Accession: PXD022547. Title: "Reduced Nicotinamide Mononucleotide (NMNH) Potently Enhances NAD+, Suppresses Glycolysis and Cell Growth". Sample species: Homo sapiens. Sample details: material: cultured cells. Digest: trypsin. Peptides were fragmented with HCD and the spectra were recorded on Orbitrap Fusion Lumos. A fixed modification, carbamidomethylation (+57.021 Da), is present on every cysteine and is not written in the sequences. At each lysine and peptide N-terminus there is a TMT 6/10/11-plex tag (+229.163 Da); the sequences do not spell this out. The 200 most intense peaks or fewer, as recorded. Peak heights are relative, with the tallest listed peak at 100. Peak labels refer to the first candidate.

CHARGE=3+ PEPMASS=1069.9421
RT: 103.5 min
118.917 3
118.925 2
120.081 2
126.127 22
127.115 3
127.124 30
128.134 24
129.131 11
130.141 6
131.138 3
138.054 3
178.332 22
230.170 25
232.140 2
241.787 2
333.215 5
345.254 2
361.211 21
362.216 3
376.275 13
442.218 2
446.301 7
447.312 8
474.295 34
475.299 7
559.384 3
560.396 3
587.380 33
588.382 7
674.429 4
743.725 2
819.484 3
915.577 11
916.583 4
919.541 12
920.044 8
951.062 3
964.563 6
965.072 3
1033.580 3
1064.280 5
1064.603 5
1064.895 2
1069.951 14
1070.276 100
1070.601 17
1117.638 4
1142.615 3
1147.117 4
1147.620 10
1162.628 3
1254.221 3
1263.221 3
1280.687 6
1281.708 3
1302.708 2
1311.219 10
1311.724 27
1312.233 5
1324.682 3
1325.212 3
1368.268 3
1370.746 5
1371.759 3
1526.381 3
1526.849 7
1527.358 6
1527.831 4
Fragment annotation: 126.127 [reporter ion]; 127.124 [reporter ion]; 128.134 [reporter ion]; 129.131 [reporter ion]; 130.141 [reporter ion]; 131.138 [reporter ion]; 230.170 [whole tag]; 333.215 [a1]; 361.211 [b1]; 362.216 [b1+i]; 376.275 [y1]; 446.301 [a2]; 447.312 [y2]; 474.295 [b2]; 475.299 [b2+i]; 559.384 [a3]; 560.396 [y3]; 587.380 [b3]; 588.382 [b3+i]; 674.429 [y4]; 819.484 [y10(2+)]; 915.577 [y6]; 916.583 [y6+i]; 919.541 [y12(2+)]; 920.044 [y12(2+)+i]; 964.563 [b13(2+)]; 965.072 [b13(2+)+i]; 1033.580 [y14(2+)]; 1064.280 [precursor-NH3(3+)]; 1117.638 [y8]; 1142.615 [b8]; 1147.117 [b16(2+)]; 1147.620 [b16(2+)+i]; 1162.628 [y16(2+)]; 1280.687 [y9]; 1302.708 [y19-NH3(2+)]; 1311.219 [y19(2+)]; 1311.724 [y19(2+)+i]; 1312.233 [y19(2+)+2i]; 1370.746 [b10]; 1371.759 [b10+i]
Candidate peptides:
1. MIIPSLEELDSLKYSDLQNLAK (confidence 99%)
Mods: only the fixed ones; Chemical formula: C136[13C]12H246N29[15N]3O43S; Calculated mass: 3206.8081 Da; Mass error: -1.1 ppm; Intensity explained: 65%; Bonds covered: 14 of 21; From protein: Nucleolar and spindle-associated protein 1 (NUSAP1, Q9BXS6); Location: 1-22; Precursor neutral mass: 3206.804 Da; Order not shown by the fragments: P4-L6, L9-D10, S11-L12, S15-D16, L17-Q18